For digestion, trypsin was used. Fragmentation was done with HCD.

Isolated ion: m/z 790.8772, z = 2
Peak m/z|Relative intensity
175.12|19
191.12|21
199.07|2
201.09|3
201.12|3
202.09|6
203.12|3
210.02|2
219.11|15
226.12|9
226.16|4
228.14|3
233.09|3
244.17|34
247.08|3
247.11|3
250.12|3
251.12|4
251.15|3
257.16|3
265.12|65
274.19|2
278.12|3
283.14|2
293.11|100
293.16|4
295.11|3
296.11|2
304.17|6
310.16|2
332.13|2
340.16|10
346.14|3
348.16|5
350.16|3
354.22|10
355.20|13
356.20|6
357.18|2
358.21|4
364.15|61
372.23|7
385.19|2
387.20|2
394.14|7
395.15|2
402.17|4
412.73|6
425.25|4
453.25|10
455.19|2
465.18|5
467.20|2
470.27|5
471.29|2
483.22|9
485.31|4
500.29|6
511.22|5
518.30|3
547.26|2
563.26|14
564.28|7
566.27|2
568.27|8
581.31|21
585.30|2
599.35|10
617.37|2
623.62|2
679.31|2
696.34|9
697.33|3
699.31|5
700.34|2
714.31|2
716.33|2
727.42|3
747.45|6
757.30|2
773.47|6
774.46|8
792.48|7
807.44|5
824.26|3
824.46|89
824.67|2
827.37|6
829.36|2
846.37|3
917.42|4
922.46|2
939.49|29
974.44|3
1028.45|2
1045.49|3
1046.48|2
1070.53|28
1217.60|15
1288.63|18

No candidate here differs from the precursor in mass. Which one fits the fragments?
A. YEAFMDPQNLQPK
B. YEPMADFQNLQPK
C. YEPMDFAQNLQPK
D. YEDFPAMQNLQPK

Answer: A
Matched fragment ions of the b and y series: 14 for A, 7 for B, 7 for C and 7 for D.

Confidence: 99%
Fragment ions: 244.17 -> y2; 372.23 -> y3; 485.31 -> y4; 599.35 -> y5; 727.42 -> y6; 824.46 -> y7; 412.73 -> y7²⁺; 939.49 -> y8; 1070.53 -> y9; 1217.60 -> y10; 1288.63 -> y11; 293.11 -> b2; 364.15 -> b3; 511.22 -> b4; 226.16 -> y2-H2O; 354.22 -> y3-H2O; 355.20 -> y3-NH3; 807.44 -> y7-NH3; 922.46 -> y8-NH3; 700.34 -> y12-H2O²⁺; 346.14 -> b3-H2O; 265.12 -> a2; 483.22 -> a4; 191.12 -> internal AF-CO; 201.09 -> internal EA; 219.11 -> internal AF; 226.12 -> internal PQ; 228.14 -> internal NL; 340.16 -> internal PQN; 348.16 -> internal EAF; 350.16 -> internal AFM; 356.20 -> internal QNL; 394.14 -> internal FMD; 453.25 -> internal PQNL; 455.19 -> internal DPQN; 465.18 -> internal AFMD; 581.31 -> internal PQNLQ